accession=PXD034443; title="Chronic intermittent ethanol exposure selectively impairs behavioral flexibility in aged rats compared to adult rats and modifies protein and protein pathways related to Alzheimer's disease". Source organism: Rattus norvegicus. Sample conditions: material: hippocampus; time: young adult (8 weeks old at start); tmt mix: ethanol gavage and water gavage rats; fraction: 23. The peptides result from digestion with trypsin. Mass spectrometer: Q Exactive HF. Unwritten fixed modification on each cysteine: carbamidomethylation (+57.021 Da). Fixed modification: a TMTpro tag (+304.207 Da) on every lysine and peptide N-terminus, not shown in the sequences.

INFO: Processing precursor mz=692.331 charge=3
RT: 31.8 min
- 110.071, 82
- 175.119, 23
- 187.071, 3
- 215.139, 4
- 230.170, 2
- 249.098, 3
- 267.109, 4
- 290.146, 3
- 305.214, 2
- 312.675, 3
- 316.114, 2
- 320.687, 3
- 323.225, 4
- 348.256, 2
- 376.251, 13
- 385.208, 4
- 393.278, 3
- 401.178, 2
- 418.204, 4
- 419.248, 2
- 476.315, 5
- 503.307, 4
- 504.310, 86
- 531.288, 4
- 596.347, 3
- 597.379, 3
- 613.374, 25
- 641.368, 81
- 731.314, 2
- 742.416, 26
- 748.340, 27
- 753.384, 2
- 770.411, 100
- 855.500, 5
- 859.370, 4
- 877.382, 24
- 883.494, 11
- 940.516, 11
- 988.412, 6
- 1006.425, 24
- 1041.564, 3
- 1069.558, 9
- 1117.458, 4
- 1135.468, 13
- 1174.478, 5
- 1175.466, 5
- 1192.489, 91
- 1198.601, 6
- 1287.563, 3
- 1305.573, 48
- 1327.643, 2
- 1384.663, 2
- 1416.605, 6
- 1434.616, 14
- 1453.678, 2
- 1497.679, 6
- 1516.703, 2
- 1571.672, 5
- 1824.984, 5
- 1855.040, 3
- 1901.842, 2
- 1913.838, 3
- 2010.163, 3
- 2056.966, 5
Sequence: AQHEIGEEEGCLQDR (confidence 99%)
Calculated mass: 2073.9710 Da; Cleavages seen: 14 of 14
Matched peaks: y1 at 175.119, y2 at 290.146, y3 at 418.204, y4 at 531.288, y6 at 748.340, y7 at 877.382, y8 at 1006.425, y9 at 1135.468, y10 at 1192.489, y11 at 1305.573, y12 at 1434.616, y13 at 1571.672, b1 at 376.251, b2 at 504.310, b3 at 641.368, b4 at 770.411, b5 at 883.494, b6 at 940.516, b7 at 1069.558, b8 at 1198.601, b9 at 1327.643, b10 at 1384.663, y3-17 at 401.178, y6-17 at 731.314, y7-18 at 859.370, y8-18 at 988.412, y9-18 at 1117.458, y10-18 at 1174.478, y10-17 at 1175.466, y11-18 at 1287.563, y12-18 at 1416.605, b3-17(2+) at 312.675, b4-17 at 753.384, a1 at 348.256, a2 at 476.315, a3 at 613.374, a4 at 742.416, a5 at 855.500, a7 at 1041.564, int. GE at 187.071, int. HE-18 at 249.098, int. HE at 267.109, int. GEE at 316.114, immonium H at 110.071, cleaved tag at 305.214